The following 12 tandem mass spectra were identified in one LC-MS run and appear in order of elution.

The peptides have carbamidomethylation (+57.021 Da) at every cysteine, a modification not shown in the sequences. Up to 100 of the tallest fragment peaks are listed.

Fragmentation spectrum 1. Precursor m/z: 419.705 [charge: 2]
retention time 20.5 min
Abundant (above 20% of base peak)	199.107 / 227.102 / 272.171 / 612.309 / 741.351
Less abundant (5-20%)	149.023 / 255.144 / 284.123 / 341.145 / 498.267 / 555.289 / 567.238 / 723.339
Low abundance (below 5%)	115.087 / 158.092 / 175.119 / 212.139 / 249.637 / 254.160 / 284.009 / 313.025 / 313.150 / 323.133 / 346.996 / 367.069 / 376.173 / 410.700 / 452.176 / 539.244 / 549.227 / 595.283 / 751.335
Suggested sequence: PEGGPEPR
ID confidence: 0.99
Identified fragments:
mz,ion
175.119,y1 +R
272.171,y2 +P
498.267,y4 +PE
249.637,y4²⁺
555.289,y5 +G
612.309,y6 +G
741.351,y7 +E
227.102,b2 +PE
284.123,b3 +G
341.145,b4 +G
567.238,b6 +PE
158.092,y1-NH3
254.160,y2-H2O
255.144,y2-NH3
595.283,y6-NH3
723.339,y7-H2O
323.133,b4-H2O
549.227,b6-H2O
199.107,a2
313.150,a4
539.244,a6
410.700,prec-H2O²⁺

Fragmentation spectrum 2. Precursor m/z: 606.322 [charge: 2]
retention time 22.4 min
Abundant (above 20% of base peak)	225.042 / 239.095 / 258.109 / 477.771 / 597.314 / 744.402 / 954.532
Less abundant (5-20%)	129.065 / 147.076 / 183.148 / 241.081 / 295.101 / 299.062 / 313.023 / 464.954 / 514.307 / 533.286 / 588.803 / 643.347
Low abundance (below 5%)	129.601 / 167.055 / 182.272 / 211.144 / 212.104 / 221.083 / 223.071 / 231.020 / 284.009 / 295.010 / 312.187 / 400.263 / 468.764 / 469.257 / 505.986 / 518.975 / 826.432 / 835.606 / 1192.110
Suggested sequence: EQPLTENPRK
ID confidence: 0.99
Identified fragments:
mz,ion
400.263,y3 +PRK
514.307,y4 +N
643.347,y5 +E
744.402,y6 +T
954.532,y8 +PL
477.771,y8²⁺
258.109,b2 +EQ
468.764,y8-H2O²⁺
469.257,y8-NH3²⁺
533.286,y9-NH3²⁺
241.081,b2-NH3
597.314,prec-H2O²⁺
183.148,internal-PL-CO
211.144,internal-PL
212.104,internal-NP

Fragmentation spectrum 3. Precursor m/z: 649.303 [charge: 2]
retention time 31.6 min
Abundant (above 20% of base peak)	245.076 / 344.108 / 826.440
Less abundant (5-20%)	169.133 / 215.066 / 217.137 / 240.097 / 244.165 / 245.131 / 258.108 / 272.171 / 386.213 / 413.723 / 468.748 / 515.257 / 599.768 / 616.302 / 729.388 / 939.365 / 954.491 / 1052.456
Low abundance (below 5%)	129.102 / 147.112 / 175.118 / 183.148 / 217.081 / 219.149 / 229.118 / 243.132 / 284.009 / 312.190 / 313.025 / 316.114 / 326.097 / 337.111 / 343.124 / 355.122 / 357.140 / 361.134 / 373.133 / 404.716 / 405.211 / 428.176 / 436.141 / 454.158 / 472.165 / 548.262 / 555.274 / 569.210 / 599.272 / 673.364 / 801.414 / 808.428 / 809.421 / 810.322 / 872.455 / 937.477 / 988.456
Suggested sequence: (ac)-GDEQPLTENPR
ID confidence: 0.99
Identified fragments:
mz,ion
175.118,y1 +R
272.171,y2 +P
386.213,y3 +N
515.257,y4 +E
616.302,y5 +T
729.388,y6 +L
826.440,y7 +P
413.723,y7²⁺
954.491,y8 +Q
215.066,b2 +(ac)-GD
344.108,b3 +E
472.165,b4 +Q
599.272,y5-NH3
808.428,y7-H2O
809.421,y7-NH3
404.716,y7-H2O²⁺
405.211,y7-NH3²⁺
937.477,y8-NH3
468.748,y8-H2O²⁺
326.097,b3-H2O
454.158,b4-H2O
316.114,a3
217.081,internal-DE-CO
240.097,internal-EQ-H2O
245.076,internal-DE
258.108,internal-EQ
312.190,internal-PLT
355.122,internal-DEQ-H2O
373.133,internal-DEQ
555.274,internal-PLTEN

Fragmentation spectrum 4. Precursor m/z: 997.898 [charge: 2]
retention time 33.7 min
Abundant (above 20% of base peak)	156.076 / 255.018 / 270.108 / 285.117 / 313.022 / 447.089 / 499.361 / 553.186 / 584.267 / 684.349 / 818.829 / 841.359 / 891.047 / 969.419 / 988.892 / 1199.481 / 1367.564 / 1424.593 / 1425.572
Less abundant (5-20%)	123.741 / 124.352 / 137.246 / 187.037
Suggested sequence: EGDGPDGPADDGAGAQ(deam)ADLEH
ID confidence: 0.90
Identified fragments:
mz,ion
156.076,y1 +H
285.117,y2 +E
584.267,y5 +ADL
841.359,y8 +GAQ(deam)
969.419,y10 +GA
1199.481,y12 +DD
1367.564,y14 +PA
1424.593,y15 +G
818.829,y17²⁺ +PD
553.186,b6-H2O
988.892,prec-H2O²⁺
270.108,internal-DGP

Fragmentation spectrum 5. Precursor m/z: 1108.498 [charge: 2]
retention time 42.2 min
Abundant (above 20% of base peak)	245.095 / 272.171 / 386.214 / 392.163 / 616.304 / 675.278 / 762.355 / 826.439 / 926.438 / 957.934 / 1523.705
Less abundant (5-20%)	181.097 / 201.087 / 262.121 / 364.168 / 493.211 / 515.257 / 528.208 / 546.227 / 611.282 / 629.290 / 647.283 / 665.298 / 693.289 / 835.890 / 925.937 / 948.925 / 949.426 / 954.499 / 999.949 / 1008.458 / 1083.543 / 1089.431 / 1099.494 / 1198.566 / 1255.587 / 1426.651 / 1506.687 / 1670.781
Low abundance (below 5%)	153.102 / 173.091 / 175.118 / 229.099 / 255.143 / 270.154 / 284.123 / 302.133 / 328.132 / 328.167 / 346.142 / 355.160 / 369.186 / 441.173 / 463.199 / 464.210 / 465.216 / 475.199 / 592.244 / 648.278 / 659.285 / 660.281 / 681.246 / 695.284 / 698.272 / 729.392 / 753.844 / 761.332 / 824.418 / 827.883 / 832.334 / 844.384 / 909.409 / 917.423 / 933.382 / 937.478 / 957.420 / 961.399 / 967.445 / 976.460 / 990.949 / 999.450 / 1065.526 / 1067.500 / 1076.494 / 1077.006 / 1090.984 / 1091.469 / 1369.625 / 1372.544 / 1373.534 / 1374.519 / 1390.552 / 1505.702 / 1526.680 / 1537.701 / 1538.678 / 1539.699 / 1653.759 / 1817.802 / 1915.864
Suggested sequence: AETPM(ox)FPGNGDEQPLTENPR
ID confidence: 0.99
Identified fragments:
mz,ion
175.118,y1 +R
272.171,y2 +P
386.214,y3 +N
515.257,y4 +E
616.304,y5 +T
729.392,y6 +L
826.439,y7 +P
954.499,y8 +Q
1083.543,y9 +E
1198.566,y10 +D
1255.587,y11 +G
1369.625,y12 +N
1426.651,y13 +G
1523.705,y14 +P
762.355,y14²⁺
1670.781,y15 +F
835.890,y15²⁺
1817.802,y16 +M(ox)
909.409,y16²⁺
957.934,y17²⁺ +P
1008.458,y18²⁺ +T
201.087,b2 +AE
302.133,b3 +T
546.227,b5 +PM(ox)
693.289,b6 +F
961.399,b9 +PGN
1390.552,b13
255.143,y2-NH3
369.186,y3-NH3
937.478,y8-NH3
1065.526,y9-H2O
1505.702,y14-H2O
1506.687,y14-NH3
753.844,y14-NH3²⁺
1653.759,y15-NH3
925.937,y17-CH4SO²⁺
948.925,y17-H2O²⁺
949.426,y17-NH3²⁺
976.460,y18-CH4SO²⁺
999.450,y18-H2O²⁺
999.949,y18-NH3²⁺
284.123,b3-H2O
528.208,b5-H2O
629.290,b6-CH4SO
675.278,b6-H2O
1372.544,b13-H2O
1373.534,b13-NH3
173.091,a2
665.298,a6
1076.494,prec-CH4SO²⁺
1099.494,prec-H2O²⁺
245.095,internal-PM(ox)
328.132,internal-TPM(ox)-H2O
346.142,internal-TPM(ox)
355.160,internal-EQP
392.163,internal-PM(ox)F
441.173,internal-PGNGD
493.211,internal-TPM(ox)F
660.281,internal-PM(ox)FPGN
926.438,y17-CH4SO²⁺ isotope

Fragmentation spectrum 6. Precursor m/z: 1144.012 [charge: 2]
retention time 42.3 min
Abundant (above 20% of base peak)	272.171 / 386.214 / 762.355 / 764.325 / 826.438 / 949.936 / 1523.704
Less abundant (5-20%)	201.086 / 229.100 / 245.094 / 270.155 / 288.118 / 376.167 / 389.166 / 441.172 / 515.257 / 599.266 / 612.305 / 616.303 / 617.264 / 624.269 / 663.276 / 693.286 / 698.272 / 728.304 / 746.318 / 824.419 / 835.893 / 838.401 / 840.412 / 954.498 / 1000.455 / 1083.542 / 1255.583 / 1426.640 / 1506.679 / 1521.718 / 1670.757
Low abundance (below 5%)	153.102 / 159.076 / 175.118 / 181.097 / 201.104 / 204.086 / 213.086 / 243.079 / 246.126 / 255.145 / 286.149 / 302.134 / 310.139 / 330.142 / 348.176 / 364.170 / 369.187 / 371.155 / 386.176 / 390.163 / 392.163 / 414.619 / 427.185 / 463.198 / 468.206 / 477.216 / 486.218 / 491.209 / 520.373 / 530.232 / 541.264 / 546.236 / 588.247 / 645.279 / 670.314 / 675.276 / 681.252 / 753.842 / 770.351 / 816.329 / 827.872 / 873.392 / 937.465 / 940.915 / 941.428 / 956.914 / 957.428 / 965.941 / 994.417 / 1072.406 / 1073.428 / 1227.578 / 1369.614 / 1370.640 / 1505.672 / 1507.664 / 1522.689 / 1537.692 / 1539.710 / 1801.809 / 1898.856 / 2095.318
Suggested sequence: SAETPMFPGNGDEQPLTENPR
ID confidence: 0.99
Identified fragments:
mz,ion
175.118,y1 +R
272.171,y2 +P
386.214,y3 +N
515.257,y4 +E
616.303,y5 +T
826.438,y7 +PL
954.498,y8 +Q
1083.542,y9 +E
1255.583,y11 +GD
1426.640,y13 +GN
1523.704,y14 +P
762.355,y14²⁺
1670.757,y15 +F
835.893,y15²⁺
1801.809,y16 +M
1898.856,y17 +P
949.936,y17²⁺
1000.455,y18²⁺ +T
159.076,b2 +SA
288.118,b3 +E
389.166,b4 +T
486.218,b5 +P
617.264,b6 +M
764.325,b7 +F
255.145,y2-NH3
369.187,y3-NH3
937.465,y8-NH3
1506.679,y14-NH3
753.842,y14-NH3²⁺
941.428,y17-NH3²⁺
371.155,b4-H2O
468.206,b5-H2O
746.318,b7-H2O
201.086,internal-AE
201.104,internal-PM-CO
229.100,internal-PM
302.134,internal-AET
376.167,internal-PMF
441.172,internal-PGNGD
477.216,internal-TPMF

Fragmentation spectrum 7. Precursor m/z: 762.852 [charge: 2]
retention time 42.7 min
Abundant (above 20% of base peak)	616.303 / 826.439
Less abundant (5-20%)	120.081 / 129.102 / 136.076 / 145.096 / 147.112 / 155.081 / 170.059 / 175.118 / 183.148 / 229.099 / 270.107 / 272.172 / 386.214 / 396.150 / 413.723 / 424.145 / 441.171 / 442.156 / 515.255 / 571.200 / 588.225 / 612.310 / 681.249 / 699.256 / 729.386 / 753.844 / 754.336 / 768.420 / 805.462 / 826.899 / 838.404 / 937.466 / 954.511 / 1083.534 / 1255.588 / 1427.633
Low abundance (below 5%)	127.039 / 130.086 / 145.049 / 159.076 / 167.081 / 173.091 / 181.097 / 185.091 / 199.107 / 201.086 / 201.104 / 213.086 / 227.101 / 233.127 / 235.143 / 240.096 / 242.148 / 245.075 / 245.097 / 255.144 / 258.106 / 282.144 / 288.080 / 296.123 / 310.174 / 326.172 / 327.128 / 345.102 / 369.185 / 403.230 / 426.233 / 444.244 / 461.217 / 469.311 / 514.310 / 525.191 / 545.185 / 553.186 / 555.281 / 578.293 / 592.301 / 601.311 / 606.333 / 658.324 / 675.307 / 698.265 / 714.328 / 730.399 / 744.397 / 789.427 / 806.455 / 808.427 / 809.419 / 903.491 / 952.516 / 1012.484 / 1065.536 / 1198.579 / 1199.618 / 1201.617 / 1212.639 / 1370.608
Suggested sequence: PGN(deam)GDEQPLTENPR
ID confidence: 0.99
Identified fragments:
mz,ion
175.118,y1 +R
272.172,y2 +P
386.214,y3 +N
515.255,y4 +E
616.303,y5 +T
729.386,y6 +L
826.439,y7 +P
413.723,y7²⁺
954.511,y8 +Q
1083.534,y9 +E
1198.579,y10 +D
1255.588,y11 +G
1370.608,y12 +N(deam)
1427.633,y13 +G
714.328,y13²⁺
155.081,b2 +PG
270.107,b3 +N(deam)
327.128,b4 +G
442.156,b5 +D
571.200,b6 +E
699.256,b7 +Q
255.144,y2-NH3
369.185,y3-NH3
808.427,y7-H2O
809.419,y7-NH3
937.466,y8-NH3
1065.536,y9-H2O
424.145,b5-H2O
553.186,b6-H2O
681.249,b7-H2O
753.844,prec-H2O²⁺
754.336,prec-NH3²⁺
240.096,internal-EQ-H2O
245.075,internal-DE
258.106,internal-EQ
288.080,internal-N(deam)GD
345.102,internal-GN(deam)GD

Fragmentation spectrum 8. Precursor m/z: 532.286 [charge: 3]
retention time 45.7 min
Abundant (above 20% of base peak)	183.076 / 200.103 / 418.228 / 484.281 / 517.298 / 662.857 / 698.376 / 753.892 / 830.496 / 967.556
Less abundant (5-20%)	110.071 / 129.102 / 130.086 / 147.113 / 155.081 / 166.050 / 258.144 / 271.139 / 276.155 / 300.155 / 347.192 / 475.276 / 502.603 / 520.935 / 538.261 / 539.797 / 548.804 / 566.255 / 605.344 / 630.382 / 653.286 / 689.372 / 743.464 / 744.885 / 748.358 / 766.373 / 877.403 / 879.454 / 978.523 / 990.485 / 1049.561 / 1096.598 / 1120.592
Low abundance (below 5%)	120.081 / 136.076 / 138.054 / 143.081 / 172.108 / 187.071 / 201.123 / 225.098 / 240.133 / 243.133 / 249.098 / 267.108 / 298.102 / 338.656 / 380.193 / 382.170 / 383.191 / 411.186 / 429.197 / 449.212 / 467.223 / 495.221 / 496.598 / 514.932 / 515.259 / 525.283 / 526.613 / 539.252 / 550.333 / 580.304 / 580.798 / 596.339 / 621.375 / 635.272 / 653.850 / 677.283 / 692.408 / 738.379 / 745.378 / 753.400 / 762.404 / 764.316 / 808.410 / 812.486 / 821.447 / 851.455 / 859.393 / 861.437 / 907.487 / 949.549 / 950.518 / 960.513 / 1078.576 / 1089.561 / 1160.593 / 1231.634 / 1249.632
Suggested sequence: AQADLEHSLLVAAEK
ID confidence: 0.99
Identified fragments:
mz,ion
147.113,y1 +K
276.155,y2 +E
347.192,y3 +A
418.228,y4 +A
517.298,y5 +V
630.382,y6 +L
743.464,y7 +L
830.496,y8 +S
967.556,y9 +H
484.281,y9²⁺
1096.598,y10 +E
548.804,y10²⁺
605.344,y11²⁺ +L
662.857,y12²⁺ +D
698.376,y13²⁺ +A
762.404,y14²⁺ +Q
200.103,b2 +AQ
271.139,b3 +A
129.102,y1-H2O
130.086,y1-NH3
258.144,y2-H2O
812.486,y8-H2O
949.549,y9-H2O
475.276,y9-H2O²⁺
539.797,y10-H2O²⁺
596.339,y11-H2O²⁺
653.850,y12-H2O²⁺
689.372,y13-H2O²⁺
753.400,y14-H2O²⁺
753.892,y14-NH3²⁺
183.076,b2-NH3
1160.593,b11-NH3
580.304,b11-H2O²⁺
580.798,b11-NH3²⁺
1231.634,b12-NH3
172.108,a2
526.613,prec-NH3³⁺
143.081,internal-AA
187.071,internal-AD
201.123,internal-SL
225.098,internal-HS
243.133,internal-LE
249.098,internal-EH-H2O
267.108,internal-EH
300.155,internal-ADL
380.193,internal-LEH
429.197,internal-ADLE
467.223,internal-LEHS
495.221,internal-DLEH
110.071,imm H

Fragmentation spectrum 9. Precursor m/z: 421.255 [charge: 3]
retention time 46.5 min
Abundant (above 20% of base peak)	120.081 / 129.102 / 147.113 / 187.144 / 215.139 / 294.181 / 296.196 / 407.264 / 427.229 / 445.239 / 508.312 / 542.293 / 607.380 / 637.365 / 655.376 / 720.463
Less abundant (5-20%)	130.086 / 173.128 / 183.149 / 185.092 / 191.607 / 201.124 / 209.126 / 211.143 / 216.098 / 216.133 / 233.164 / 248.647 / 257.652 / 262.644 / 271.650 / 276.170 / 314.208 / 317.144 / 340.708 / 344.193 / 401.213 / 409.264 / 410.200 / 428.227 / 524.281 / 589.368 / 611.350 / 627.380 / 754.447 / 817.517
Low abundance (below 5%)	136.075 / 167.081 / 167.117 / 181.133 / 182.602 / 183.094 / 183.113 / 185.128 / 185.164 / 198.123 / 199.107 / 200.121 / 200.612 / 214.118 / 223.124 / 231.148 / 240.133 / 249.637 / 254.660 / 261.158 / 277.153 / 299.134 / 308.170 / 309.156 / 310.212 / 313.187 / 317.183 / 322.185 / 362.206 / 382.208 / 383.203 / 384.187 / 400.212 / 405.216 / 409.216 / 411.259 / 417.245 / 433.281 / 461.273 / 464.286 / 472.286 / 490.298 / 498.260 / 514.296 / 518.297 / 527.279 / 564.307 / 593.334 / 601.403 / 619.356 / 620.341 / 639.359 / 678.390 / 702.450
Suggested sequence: KSQTPLVTLFK
ID confidence: 0.99
Identified fragments:
mz,ion
147.113,y1 +K
294.181,y2 +F
407.264,y3 +L
508.312,y4 +T
254.660,y4²⁺
607.380,y5 +V
720.463,y6 +L
817.517,y7 +P
409.264,y7²⁺
216.133,b2 +KS
344.193,b3 +Q
445.239,b4 +T
223.124,b4²⁺
542.293,b5 +P
271.650,b5²⁺
655.376,b6 +L
754.447,b7 +V
129.102,y1-H2O
130.086,y1-NH3
276.170,y2-H2O
277.153,y2-NH3
490.298,y4-H2O
589.368,y5-H2O
702.450,y6-H2O
198.123,b2-H2O
199.107,b2-NH3
427.229,b4-H2O
214.118,b4-H2O²⁺
524.281,b5-H2O
262.644,b5-H2O²⁺
637.365,b6-H2O
417.245,a4
514.296,a5
627.380,a6
173.128,internal-VT-CO
183.113,internal-VT-H2O
183.149,internal-PL-CO
187.144,internal-TL-CO
201.124,internal-VT
211.143,internal-PL
215.139,internal-TL
216.098,internal-SQ
233.164,internal-LF-CO
261.158,internal-LF
296.196,internal-LVT-H2O
299.134,internal-SQT-H2O
310.212,internal-PLV
314.208,internal-LVT
317.144,internal-SQT
362.206,internal-TLF
411.259,internal-TPLV
461.273,internal-VTLF
120.081,imm F

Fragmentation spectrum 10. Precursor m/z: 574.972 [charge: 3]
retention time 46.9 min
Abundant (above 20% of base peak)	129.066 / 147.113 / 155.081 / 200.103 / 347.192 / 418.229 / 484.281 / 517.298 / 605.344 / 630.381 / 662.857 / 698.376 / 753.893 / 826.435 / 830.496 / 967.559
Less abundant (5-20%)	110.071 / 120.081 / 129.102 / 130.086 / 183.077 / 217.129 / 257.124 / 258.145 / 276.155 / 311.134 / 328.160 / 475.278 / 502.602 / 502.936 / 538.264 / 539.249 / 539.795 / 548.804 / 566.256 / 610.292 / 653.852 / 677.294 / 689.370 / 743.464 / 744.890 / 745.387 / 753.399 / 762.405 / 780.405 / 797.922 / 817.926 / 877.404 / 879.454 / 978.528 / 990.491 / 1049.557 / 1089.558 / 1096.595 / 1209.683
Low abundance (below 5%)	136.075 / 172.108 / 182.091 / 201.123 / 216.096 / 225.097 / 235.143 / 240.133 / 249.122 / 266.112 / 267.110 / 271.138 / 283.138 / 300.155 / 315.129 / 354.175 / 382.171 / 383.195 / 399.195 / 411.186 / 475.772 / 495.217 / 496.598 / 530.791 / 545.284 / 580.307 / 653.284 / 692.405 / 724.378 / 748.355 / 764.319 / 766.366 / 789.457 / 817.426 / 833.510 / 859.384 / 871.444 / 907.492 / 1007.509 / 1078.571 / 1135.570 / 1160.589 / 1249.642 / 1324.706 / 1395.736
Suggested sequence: AGAQADLEHSLLVAAEK
ID confidence: 0.99
Identified fragments:
mz,ion
147.113,y1 +K
276.155,y2 +E
347.192,y3 +A
418.229,y4 +A
517.298,y5 +V
630.381,y6 +L
743.464,y7 +L
830.496,y8 +S
967.559,y9 +H
484.281,y9²⁺
1096.595,y10 +E
548.804,y10²⁺
1209.683,y11 +L
605.344,y11²⁺
1324.706,y12 +D
662.857,y12²⁺
1395.736,y13 +A
698.376,y13²⁺
762.405,y14²⁺ +Q
797.922,y15²⁺ +A
826.435,y16²⁺ +G
129.066,b2 +AG
200.103,b3 +A
328.160,b4 +Q
399.195,b5 +A
724.378,b15²⁺
129.102,y1-H2O
130.086,y1-NH3
258.145,y2-H2O
475.278,y9-H2O²⁺
475.772,y9-NH3²⁺
539.795,y10-H2O²⁺
653.852,y12-H2O²⁺
689.370,y13-H2O²⁺
753.399,y14-H2O²⁺
753.893,y14-NH3²⁺
817.426,y16-H2O²⁺
817.926,y16-NH3²⁺
182.091,b3-H2O
311.134,b4-NH3
382.171,b5-NH3
538.264,b11-H2O²⁺
172.108,a3
201.123,internal-SL
225.097,internal-HS
257.124,internal-GAQ
267.110,internal-EH
271.138,internal-AQA
300.155,internal-ADL
315.129,internal-QAD
495.217,internal-DLEH
110.071,imm H

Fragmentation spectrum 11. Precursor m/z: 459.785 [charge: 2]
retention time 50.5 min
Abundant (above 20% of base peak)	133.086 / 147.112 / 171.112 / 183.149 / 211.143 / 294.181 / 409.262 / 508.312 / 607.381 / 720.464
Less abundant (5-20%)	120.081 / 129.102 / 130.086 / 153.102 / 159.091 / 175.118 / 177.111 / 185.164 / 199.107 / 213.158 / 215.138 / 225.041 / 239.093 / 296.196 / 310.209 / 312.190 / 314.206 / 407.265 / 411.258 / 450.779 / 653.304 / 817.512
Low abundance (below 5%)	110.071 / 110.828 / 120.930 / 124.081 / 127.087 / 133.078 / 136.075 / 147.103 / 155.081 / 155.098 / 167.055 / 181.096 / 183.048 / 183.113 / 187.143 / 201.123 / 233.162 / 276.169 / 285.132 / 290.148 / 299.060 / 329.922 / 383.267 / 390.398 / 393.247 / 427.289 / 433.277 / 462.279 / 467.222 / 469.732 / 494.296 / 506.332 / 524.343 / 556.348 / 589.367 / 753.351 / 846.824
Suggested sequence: TPLVTLFK
ID confidence: 0.99
Identified fragments:
mz,ion
147.112,y1 +K
294.181,y2 +F
407.265,y3 +L
508.312,y4 +T
607.381,y5 +V
720.464,y6 +L
817.512,y7 +P
409.262,y7²⁺
199.107,b2 +TP
312.190,b3 +L
411.258,b4 +V
129.102,y1-H2O
130.086,y1-NH3
276.169,y2-H2O
589.367,y5-H2O
181.096,b2-H2O
393.247,b4-H2O
494.296,b5-H2O
171.112,a2
383.267,a4
450.779,prec-H2O²⁺
183.113,internal-VT-H2O
183.149,internal-PL-CO
185.164,internal-LV-CO
187.143,internal-TL-CO
201.123,internal-VT
211.143,internal-PL
213.158,internal-LV
215.138,internal-TL
296.196,internal-LVT-H2O
310.209,internal-PLV
314.206,internal-LVT
427.289,internal-LVTL
524.343,internal-PLVTL
120.081,imm F

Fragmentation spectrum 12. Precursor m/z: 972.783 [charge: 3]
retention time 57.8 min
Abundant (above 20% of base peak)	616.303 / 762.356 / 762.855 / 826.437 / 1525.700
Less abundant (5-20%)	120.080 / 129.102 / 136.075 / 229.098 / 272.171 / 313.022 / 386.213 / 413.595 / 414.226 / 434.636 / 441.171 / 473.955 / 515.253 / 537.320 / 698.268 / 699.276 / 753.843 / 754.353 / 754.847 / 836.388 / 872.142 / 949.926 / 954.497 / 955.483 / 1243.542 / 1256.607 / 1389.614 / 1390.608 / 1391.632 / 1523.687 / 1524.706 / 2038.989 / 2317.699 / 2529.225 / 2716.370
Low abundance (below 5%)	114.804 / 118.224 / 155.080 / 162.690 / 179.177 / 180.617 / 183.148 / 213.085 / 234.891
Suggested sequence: CKPDLSAETPM(ox)FPGNGDEQPLTENPR
ID confidence: 0.90
Identified fragments:
mz,ion
272.171,y2 +PR
386.213,y3 +N
515.253,y4 +E
616.303,y5 +T
826.437,y7 +PL
954.497,y8 +Q
762.356,y14²⁺
753.843,y14-NH3²⁺
754.353,b7-H2O
155.080,internal-PG
213.085,internal-PD
441.171,internal-PGNGD
120.080,imm F
762.855,y14²⁺ isotope

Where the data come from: The sample comes from Homo sapiens. Peptide fragmentation: HCD.